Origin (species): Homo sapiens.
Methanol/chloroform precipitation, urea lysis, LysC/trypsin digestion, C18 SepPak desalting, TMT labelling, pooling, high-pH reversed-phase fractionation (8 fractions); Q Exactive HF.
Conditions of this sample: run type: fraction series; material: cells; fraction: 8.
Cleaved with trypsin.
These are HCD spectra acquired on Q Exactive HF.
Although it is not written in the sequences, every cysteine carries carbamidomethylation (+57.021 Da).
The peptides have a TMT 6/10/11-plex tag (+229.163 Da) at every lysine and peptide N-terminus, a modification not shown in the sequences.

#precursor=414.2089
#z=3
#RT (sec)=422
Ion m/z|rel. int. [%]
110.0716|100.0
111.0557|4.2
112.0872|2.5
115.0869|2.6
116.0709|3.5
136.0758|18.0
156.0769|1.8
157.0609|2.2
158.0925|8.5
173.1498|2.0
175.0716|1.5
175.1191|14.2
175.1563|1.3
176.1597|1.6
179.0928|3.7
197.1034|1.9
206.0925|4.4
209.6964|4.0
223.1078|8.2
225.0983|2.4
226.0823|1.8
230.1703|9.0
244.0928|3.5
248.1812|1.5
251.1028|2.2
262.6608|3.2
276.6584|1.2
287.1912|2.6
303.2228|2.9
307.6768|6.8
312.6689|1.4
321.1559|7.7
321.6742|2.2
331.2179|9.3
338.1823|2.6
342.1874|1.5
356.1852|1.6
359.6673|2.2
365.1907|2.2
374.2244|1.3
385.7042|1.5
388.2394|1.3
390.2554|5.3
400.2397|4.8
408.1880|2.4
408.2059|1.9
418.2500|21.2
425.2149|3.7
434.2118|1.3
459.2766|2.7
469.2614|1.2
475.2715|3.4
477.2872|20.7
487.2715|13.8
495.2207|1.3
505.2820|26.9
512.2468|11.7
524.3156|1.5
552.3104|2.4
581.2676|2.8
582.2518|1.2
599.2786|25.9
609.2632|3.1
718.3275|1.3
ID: TSSHSSSYR
How sure: high, 99%
Elemental formula: C48[13C]4H82N15[15N]O19; Calculated mass: 1239.6047 Da; Error: +0.2 ppm; Explained intensity: 83%; Bonds covered: 8 of 8; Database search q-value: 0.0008; Protein match: Histone-lysine N-methyltransferase SETD2 (SETD2, Q9BYW2); Organism: Homo sapiens
Assigned peaks: 110.0716: imm H, 112.0872: imm R-NH3, 136.0758: imm Y, 157.0609: SS-H2O internal, 158.0925: y(1)-NH3, 175.0716: SS internal, 175.1191: y(1), 197.1034: SH-CO internal, 223.1078: SY-CO internal, 225.0983: SH internal, 230.1703: tag ion, 251.1028: SY internal, 303.2228: a(1), 312.6689: b(4)-H2O++, 321.1559: y(2)-NH3, 321.6742: b(4)++, 331.2179: b(1), 338.1823: y(2), 356.1852: b(5)-H2O++, 359.6673: y(6)-H2O++, 365.1907: b(5)++, 390.2554: a(2), 400.2397: b(2)-H2O, 408.1880: y(3)-NH3, 408.2059: p-H2O+++, 418.2500: b(2), 425.2149: y(3), 477.2872: a(3), 487.2715: b(3)-H2O, 495.2207: y(4)-NH3, 505.2820: b(3), 512.2468: y(4), 581.2676: y(5)-H2O, 582.2518: y(5)-NH3, 599.2786: y(5), 718.3275: y(6)-H2O